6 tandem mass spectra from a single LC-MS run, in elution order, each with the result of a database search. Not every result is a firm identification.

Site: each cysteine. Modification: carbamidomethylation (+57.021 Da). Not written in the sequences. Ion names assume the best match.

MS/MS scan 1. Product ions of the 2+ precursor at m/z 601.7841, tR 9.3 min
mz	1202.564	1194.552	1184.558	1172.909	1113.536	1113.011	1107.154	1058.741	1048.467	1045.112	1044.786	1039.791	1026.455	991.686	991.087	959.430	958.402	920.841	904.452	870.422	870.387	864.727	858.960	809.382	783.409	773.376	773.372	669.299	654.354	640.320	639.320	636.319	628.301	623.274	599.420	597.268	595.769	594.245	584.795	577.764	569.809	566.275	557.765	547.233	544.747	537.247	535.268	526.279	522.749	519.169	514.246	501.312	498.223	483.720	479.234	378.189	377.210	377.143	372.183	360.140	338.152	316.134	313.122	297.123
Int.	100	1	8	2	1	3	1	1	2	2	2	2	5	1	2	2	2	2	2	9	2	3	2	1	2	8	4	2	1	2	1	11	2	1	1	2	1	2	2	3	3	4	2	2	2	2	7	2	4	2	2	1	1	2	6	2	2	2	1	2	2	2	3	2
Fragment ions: y7-H2O++ (378.189), y9++ (479.234), y10++ (522.749), y5 (535.268), y11++ (566.275), y6 (636.319), y7 (773.372), y8 (870.422), precursor (1202.564)
Sequence: ASSSPHTASMAR (0.95)
Mods: none | Monoisotopic mass: 1201.5510 Da | Error: +2.2 ppm | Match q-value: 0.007 | Protein match: Calcineurin-like phosphoesterase domain-containing protein (CHLRE_17g718800v5, A0A2K3CQ45) | Precursor neutral mass: 1201.554 Da

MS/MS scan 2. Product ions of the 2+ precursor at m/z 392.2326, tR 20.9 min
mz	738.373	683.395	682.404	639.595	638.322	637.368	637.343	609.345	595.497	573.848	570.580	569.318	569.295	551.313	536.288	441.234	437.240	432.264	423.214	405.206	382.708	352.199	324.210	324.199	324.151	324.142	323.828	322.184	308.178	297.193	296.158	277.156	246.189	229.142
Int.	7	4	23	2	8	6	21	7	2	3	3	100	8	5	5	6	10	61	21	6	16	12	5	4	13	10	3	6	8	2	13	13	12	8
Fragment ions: nothing assigned
Sequence: none found
Precursor neutral mass: 782.451 Da

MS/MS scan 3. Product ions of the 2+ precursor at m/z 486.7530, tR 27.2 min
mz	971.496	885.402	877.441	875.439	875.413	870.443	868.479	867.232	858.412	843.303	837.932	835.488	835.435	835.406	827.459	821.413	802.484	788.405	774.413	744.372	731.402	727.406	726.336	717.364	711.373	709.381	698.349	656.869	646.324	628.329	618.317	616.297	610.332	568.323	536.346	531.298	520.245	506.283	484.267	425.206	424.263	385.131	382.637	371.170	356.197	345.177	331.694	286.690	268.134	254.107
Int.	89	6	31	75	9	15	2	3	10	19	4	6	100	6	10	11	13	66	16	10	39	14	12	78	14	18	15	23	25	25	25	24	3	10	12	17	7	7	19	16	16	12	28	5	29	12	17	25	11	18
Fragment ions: nothing assigned
Sequence: no peptide assigned
Precursor neutral mass: 971.491 Da

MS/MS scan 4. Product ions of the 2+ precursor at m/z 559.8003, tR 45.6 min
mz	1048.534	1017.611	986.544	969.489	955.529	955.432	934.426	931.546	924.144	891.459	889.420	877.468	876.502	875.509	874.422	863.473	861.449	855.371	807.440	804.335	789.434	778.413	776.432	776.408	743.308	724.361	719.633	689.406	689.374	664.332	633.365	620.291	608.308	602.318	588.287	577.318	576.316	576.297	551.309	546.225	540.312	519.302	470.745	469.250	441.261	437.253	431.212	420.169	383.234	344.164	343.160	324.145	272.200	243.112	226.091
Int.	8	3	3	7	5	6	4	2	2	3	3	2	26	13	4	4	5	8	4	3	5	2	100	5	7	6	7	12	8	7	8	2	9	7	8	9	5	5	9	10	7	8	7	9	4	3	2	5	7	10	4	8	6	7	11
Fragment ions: nothing assigned
Sequence: unidentified
Precursor neutral mass: 1117.586 Da

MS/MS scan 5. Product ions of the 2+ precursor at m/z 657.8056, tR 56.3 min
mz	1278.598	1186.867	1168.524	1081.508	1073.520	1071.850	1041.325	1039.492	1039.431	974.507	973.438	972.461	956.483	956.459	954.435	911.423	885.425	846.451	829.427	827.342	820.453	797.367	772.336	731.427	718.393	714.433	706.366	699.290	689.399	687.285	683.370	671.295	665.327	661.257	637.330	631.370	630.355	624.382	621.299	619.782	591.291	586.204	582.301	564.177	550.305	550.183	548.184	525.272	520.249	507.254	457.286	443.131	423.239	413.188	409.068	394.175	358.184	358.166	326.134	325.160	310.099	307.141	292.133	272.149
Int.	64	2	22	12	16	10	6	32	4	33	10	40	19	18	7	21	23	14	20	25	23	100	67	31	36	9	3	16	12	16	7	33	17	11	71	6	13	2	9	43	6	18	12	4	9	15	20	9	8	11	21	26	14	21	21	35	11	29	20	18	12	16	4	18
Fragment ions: nothing assigned
Sequence: not identified
Precursor neutral mass: 1313.597 Da

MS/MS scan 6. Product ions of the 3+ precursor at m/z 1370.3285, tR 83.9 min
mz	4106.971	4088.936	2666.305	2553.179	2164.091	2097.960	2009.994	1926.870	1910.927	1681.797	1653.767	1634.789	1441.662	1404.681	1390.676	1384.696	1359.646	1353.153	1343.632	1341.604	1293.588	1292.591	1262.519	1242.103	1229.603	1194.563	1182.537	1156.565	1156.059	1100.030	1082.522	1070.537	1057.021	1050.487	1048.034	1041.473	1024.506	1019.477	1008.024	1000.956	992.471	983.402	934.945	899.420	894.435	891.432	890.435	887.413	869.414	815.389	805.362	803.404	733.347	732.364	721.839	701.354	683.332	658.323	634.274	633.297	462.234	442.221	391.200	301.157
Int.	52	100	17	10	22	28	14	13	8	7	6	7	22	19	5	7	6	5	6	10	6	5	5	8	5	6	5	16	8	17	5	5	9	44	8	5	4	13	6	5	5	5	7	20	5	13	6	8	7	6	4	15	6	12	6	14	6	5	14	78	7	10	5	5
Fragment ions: nothing assigned
Sequence: unknown
Precursor neutral mass: 4107.964 Da

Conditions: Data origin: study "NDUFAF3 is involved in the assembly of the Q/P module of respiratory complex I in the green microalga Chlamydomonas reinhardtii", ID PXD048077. The sample derives from Chlamydomonas reinhardtii. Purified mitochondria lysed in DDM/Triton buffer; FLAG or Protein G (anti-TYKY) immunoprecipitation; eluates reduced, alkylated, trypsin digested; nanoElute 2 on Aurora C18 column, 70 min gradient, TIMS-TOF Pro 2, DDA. The sample: material: purified mitochondria; extract: immunoprecipitation eluate. Proteolysis: trypsin. Analysis was carried out on Q Exactive.